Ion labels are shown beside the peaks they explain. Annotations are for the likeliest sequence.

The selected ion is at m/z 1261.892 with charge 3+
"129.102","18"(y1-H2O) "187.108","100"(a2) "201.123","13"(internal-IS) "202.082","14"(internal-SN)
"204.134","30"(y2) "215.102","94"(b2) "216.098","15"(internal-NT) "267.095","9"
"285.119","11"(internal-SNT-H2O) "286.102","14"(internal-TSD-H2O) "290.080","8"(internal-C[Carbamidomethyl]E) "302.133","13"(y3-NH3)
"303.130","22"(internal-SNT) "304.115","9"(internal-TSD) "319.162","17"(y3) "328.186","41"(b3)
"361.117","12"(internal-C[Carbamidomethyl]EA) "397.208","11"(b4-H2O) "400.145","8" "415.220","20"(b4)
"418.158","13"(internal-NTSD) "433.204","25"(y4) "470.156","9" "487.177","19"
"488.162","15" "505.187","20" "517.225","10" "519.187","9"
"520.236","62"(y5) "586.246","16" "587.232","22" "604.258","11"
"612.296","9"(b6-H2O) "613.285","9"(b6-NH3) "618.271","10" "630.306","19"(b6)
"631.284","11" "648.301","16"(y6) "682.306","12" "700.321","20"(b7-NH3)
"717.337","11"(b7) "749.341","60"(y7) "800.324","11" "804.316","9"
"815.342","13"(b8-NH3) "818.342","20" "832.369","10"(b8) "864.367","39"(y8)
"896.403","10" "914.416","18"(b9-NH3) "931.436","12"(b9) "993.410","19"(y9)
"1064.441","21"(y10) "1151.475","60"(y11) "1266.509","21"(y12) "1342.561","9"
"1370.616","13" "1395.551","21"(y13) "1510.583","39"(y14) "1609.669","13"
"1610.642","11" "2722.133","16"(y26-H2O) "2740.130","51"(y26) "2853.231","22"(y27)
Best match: DVISNTSDVIGTC[Carbamidomethyl]EAADVAQKVDEDSAEDTQSNDGK [almost certain, 99%]
Formula: C150H243N43O69S
Share of listed intensity explained: 79%
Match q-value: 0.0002
Precursor neutral mass: 3782.654 Da

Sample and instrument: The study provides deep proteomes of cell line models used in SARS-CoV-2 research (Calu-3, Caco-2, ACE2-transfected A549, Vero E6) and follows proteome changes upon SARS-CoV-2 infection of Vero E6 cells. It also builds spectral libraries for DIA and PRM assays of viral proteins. Sample conditions: material: cells. Proteolytic enzyme: trypsin. Instrument of acquisition: Orbitrap Fusion Lumos.